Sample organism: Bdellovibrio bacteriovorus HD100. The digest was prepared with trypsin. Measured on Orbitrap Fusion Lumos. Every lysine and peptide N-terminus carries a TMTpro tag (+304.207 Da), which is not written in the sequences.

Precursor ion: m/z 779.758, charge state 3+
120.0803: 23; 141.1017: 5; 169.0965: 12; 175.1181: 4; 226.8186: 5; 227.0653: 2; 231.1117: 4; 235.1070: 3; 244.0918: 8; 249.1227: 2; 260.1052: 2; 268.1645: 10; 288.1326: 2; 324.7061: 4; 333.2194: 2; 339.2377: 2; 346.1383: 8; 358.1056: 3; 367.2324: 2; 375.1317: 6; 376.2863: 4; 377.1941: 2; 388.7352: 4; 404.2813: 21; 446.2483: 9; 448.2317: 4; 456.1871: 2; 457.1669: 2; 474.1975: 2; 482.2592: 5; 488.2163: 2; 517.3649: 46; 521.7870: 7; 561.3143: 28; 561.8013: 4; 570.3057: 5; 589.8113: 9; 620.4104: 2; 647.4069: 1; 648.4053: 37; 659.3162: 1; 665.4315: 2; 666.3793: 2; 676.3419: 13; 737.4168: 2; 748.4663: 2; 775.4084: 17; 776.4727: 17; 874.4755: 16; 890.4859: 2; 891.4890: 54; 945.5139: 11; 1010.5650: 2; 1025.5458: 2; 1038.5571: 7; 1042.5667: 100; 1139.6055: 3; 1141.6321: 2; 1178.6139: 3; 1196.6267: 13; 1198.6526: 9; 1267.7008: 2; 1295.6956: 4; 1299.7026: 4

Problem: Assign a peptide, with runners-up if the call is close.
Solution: {"VLMQDFTGVPAVVDLAAMR": "99%"}

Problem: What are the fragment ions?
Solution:
120.0803 → imm(F)
141.1017 → internal PA-CO
169.0965 → internal PA
175.1181 → y1
231.1117 → internal FT-H2O
244.0918 → internal QD
249.1227 → internal FT
260.1052 → internal MQ
268.1645 → internal VPA
367.2324 → internal VPAV
375.1317 → internal MQD
376.2863 → a1
377.1941 → y3
404.2813 → b1
448.2317 → y4
482.2592 → internal PAVVD
488.2163 → internal LMQD
517.3649 → b2
521.7870 → y10++
561.3143 → y5
620.4104 → a3
648.4053 → b3
659.3162 → y6-NH3
676.3419 → y6
775.4084 → y7
874.4755 → y8
891.4890 → b5
945.5139 → y9
1010.5650 → a6
1025.5458 → y10-NH3
1038.5571 → b6
1042.5667 → y10
1139.6055 → b7
1141.6321 → y11
1178.6139 → b8-H2O
1196.6267 → b8
1198.6526 → y12
1267.7008 → a9
1295.6956 → b9
1299.7026 → y13

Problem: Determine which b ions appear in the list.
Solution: b1, b2, b3, b5, b6, b7, b8 and b9.